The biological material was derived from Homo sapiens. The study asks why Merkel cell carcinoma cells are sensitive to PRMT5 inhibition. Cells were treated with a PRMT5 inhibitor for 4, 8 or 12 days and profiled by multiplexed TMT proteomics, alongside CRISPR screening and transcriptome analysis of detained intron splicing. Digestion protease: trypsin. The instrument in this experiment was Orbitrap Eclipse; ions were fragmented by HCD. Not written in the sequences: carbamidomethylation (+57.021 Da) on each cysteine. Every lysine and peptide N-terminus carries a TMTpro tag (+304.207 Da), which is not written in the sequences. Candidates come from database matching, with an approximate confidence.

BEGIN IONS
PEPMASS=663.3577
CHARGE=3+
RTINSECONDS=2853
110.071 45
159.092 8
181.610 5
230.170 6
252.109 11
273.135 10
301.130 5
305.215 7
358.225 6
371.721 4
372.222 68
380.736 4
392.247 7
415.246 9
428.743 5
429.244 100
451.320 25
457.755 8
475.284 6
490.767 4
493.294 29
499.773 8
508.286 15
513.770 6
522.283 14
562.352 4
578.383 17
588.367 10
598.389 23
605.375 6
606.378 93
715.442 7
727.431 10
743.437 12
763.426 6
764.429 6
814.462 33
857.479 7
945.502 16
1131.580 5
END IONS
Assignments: 451.32 (y1 +K); 598.39 (y2 +F); 727.43 (y3 +E); 814.46 (y4 +S); 945.50 (y5 +M); 1131.58 (y6 +W); 392.25 (b1 +S); 493.29 (b2 +T); 606.38 (b3 +L); 743.44 (b4 +H); 372.22 (b4²⁺); 857.48 (b5 +N); 429.24 (b5²⁺); 522.28 (b6²⁺ +W); 475.28 (b2-H2O); 588.37 (b3-H2O); 513.77 (b6-NH3²⁺); 578.38 (a3); 715.44 (a4); 252.11 (int HN); 273.14 (int NW-CO); 301.13 (int NW); 110.07 (immonium H); 159.09 (immonium W); 305.22 (cleaved tag)
Putative peptide: STLHNWMSEFK
ID confidence: confident
Intensity explained: 86%
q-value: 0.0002
Protein: SWI/SNF-related matrix-associated actin-dependent regulator of chromatin subfamily A member 5 (SMARCA5, O60264)
Protein's organism: Homo sapiens